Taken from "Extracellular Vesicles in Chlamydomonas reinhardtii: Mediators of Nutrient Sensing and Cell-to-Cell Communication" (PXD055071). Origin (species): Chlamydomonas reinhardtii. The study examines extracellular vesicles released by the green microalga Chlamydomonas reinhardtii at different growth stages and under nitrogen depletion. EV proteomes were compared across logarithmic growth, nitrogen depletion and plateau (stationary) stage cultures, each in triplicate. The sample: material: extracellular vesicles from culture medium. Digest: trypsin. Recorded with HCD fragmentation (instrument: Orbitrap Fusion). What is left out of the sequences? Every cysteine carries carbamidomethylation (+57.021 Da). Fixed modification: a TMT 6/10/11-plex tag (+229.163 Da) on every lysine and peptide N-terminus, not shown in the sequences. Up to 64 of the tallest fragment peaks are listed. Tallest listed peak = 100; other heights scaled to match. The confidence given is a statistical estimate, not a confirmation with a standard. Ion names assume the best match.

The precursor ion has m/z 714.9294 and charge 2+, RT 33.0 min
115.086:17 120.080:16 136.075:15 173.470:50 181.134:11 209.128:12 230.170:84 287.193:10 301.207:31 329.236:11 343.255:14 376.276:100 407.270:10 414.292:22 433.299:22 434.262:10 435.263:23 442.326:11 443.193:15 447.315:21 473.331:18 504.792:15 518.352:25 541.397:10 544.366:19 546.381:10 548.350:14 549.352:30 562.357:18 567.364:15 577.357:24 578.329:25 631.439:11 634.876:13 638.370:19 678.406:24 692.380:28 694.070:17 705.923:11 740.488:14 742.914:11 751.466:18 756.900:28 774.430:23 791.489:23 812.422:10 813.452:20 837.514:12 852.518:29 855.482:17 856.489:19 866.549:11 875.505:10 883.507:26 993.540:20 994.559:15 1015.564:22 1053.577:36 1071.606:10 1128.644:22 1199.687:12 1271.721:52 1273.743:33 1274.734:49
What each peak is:
376.276 → y(1) +K
638.370 → y(3) +FD
751.466 → y(4) +L
852.518 → y(5) +T
1015.564 → y(6) +Y
1128.644 → y(7) +L
301.207 → b(1) +A
414.292 → b(2) +L
577.357 → b(3) +Y
678.406 → b(4) +T
791.489 → b(5) +L
1053.577 → b(7) +FD
549.352 → a(3)
705.923 → p-H2O^2
120.080 → imm(F)
136.075 → imm(Y)
230.170 → whole tag
Best candidate: ALYTLFDK
Conf.: 0.98
Other possibilities: none
Backbone bonds with an ion: 6 of 7; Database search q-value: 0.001; Protein: Succinate--CoA ligase [ADP-forming] subunit beta, mitochondrial (CHLRE_17g703700v5, A8IQ05); Species: Chlamydomonas reinhardtii; Stretches of unproven order: F6-D7